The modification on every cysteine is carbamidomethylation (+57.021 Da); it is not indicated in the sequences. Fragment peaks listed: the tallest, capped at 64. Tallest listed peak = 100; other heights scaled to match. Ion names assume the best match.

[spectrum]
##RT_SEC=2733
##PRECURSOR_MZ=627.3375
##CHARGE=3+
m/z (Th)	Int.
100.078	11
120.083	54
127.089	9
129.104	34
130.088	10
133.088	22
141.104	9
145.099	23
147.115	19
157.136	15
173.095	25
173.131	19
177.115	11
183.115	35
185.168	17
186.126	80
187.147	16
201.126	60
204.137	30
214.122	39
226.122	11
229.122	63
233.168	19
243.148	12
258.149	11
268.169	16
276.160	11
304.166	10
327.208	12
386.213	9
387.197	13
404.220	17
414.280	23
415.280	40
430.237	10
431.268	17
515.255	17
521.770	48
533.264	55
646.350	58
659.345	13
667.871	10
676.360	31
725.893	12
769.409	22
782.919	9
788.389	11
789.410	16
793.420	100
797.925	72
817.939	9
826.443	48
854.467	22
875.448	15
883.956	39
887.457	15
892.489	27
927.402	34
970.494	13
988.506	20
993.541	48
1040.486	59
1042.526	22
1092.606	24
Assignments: imm F = 120.083, y1-H2O = 129.104, y1-NH3 = 130.088, y1 = 147.115, a2 = 201.126, b2 = 229.122, int NK = 243.148, y2-H2O = 258.149, y2 = 276.160, y3-H2O = 386.213, y3-NH3 = 387.197, y3 = 404.220, y4-H2O = 515.255, y4 = 533.264, y5 = 646.350, y13^2 = 782.919, b7 = 788.389, y6 = 793.420, y14^2 = 826.443, y15^2 = 883.956, b8 = 887.457, y7 = 892.489, b9-H2O = 970.494, b9 = 988.506, y8 = 993.541, y9 = 1092.606
Candidate peptides:
  LDSTENKVTVFIEQEK, probability 99%
Modified residues: none | Measured neutral mass: 1878.991 Da | Order not shown by the fragments: T4-K7

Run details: Recorded for this sample: material: bacterial cells; medium: meat simulation medium; time: exponential growth phase. Digestion enzyme: trypsin. MS instrument: Q Exactive HF-X | fragmentation: HCD.